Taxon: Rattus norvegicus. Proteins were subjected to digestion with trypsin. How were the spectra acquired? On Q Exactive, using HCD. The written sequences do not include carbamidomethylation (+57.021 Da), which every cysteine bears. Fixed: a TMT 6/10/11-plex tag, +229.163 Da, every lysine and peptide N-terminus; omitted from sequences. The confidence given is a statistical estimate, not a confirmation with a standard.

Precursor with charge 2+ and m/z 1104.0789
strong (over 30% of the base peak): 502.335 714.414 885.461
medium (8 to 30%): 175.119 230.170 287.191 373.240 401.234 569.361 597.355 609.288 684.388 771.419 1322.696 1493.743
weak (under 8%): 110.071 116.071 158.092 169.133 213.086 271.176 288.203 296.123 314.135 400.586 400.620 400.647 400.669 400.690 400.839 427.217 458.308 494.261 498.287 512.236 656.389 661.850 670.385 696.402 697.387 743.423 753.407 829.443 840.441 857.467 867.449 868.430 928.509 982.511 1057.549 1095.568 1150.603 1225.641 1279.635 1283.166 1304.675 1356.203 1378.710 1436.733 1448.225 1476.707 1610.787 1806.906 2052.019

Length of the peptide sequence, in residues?
Its length is 19 residues.

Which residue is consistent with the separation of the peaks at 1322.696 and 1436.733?
The spacing of 114.037 matches asparagine (N), whose residue mass is 114.043.

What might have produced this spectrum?
GNPVSSNPPAEVDPDTILR
Estimated probability: 0.99
Alternative assignments: none

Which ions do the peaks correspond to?
175.119 = y1, 288.203 = y2, 502.335 = y4, 714.414 = y6, 829.443 = y7, 928.509 = y8, 1057.549 = y9, 1225.641 = y11, 1322.696 = y12, 661.850 = y12++, 1436.733 = y13, 1610.787 = y15, 287.191 = b1, 401.234 = b2, 498.287 = b3, 597.355 = b4, 684.388 = b5, 771.419 = b6, 885.461 = b7, 982.511 = b8, 1150.603 = b10, 1279.635 = b11, 1378.710 = b12, 1493.743 = b13, 158.092 = y1-NH3, 271.176 = y2-NH3, 696.402 = y6-H2O, 697.387 = y6-NH3, 1304.675 = y12-H2O, 753.407 = b6-H2O, 867.449 = b7-H2O, 868.430 = b7-NH3, 1476.707 = b13-NH3, 373.240 = a2, 569.361 = a4, 656.389 = a5, 743.423 = a6, 857.467 = a7, 1095.568 = precursor-NH3++, 213.086 = internal DP, 296.123 = internal PDT-H2O, 314.135 = internal PDT, 427.217 = internal PDTI, 494.261 = internal PPAEV, 512.236 = internal PAEVD, 609.288 = internal PPAEVD, 230.170 = whole tag

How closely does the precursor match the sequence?
Compared with the calculated m/z (1104.0789), the error amounts to 0.0 ppm.

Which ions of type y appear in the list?
y1, y2, y4, y6, y7, y8, y9, y11, y12, y13 and y15.

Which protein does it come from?
Polymerase delta-interacting protein 3 (Poldip3, A6HT84), residues 381 to 399.